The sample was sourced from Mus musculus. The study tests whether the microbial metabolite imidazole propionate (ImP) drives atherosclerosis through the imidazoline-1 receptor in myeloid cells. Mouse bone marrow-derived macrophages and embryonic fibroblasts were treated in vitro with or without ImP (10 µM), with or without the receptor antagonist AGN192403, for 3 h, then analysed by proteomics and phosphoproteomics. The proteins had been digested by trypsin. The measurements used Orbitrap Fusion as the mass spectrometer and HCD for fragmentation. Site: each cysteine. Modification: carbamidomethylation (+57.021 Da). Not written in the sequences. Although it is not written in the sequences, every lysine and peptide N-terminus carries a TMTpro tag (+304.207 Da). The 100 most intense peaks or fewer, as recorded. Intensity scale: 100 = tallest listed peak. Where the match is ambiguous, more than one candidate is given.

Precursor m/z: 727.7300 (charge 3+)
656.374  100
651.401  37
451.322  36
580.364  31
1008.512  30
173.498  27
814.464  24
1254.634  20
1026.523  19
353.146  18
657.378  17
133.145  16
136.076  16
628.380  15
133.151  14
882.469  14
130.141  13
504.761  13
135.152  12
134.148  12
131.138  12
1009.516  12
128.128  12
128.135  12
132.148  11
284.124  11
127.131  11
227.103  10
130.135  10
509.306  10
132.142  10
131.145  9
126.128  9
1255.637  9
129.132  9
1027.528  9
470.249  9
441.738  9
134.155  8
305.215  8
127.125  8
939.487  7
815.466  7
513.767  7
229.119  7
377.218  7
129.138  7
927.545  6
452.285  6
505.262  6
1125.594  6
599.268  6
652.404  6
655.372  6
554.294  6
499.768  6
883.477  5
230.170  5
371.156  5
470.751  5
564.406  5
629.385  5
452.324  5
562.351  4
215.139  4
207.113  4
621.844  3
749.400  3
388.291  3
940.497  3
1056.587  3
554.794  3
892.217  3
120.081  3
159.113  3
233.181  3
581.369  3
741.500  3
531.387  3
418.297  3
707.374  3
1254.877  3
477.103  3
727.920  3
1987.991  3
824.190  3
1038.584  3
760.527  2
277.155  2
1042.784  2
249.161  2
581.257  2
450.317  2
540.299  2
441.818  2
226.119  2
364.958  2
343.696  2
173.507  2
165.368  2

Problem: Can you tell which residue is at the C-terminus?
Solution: Lysine, symbol K.

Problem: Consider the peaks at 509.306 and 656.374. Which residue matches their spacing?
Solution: Difference 147.068, in line with phenylalanine (F) (residue mass 147.068).

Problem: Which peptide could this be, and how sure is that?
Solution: FGFPEGSVELYAEK - 99%

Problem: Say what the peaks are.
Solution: 451.322 -> y1 +K, 580.364 -> y2 +E, 651.401 -> y3 +A, 814.464 -> y4 +Y, 927.545 -> y5 +L, 1056.587 -> y6 +E, 621.844 -> y8^2 +SV, 452.285 -> b1 +F, 509.306 -> b2 +G, 656.374 -> b3 +F, 882.469 -> b5 +PE, 939.487 -> b6 +G, 1026.523 -> b7 +S, 1125.594 -> b8 +V, 1254.634 -> b9 +E, 562.351 -> y2-H2O, 1038.584 -> y6-H2O, 1008.512 -> b7-H2O, 628.380 -> a3, 227.103 -> internal-PE, 229.119 -> internal-VE, 249.161 -> internal-LY-CO, 277.155 -> internal-LY, 284.124 -> internal-PEG, 371.156 -> internal-PEGS, 599.268 -> internal-PEGSVE, 120.081 -> F immonium, 136.076 -> Y immonium, 305.215 -> tag ion, 126.128 -> reporter ion, 127.125 -> reporter ion, 127.131 -> reporter ion, 128.128 -> reporter ion, 128.135 -> reporter ion, 129.132 -> reporter ion, 129.138 -> reporter ion, 130.135 -> reporter ion, 130.141 -> reporter ion, 131.138 -> reporter ion, 131.145 -> reporter ion, 132.142 -> reporter ion, 132.148 -> reporter ion, 133.145 -> reporter ion, 133.151 -> reporter ion, 134.148 -> reporter ion, 134.155 -> reporter ion, 135.152 -> reporter ion, 452.324 -> y1 isotope, 581.369 -> y2 isotope, 629.385 -> a3 isotope, 652.404 -> y3 isotope, 657.378 -> b3 isotope, 815.466 -> y4 isotope, 883.477 -> b5 isotope, 940.497 -> b6 isotope, 1009.516 -> b7-H2O isotope, 1027.528 -> b7 isotope, 1255.637 -> b9 isotope

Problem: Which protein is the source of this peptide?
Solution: Small ribosomal subunit protein uS3 (Rps3, P62908), residues 77 to 90.

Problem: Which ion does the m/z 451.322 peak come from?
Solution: The m/z 451.322 peak is y1, meaning the last residue (K), charge 1+.

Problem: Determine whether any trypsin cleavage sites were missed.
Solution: No, none.

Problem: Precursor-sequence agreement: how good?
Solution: Calc. m/z 727.7290, error +1.4 ppm.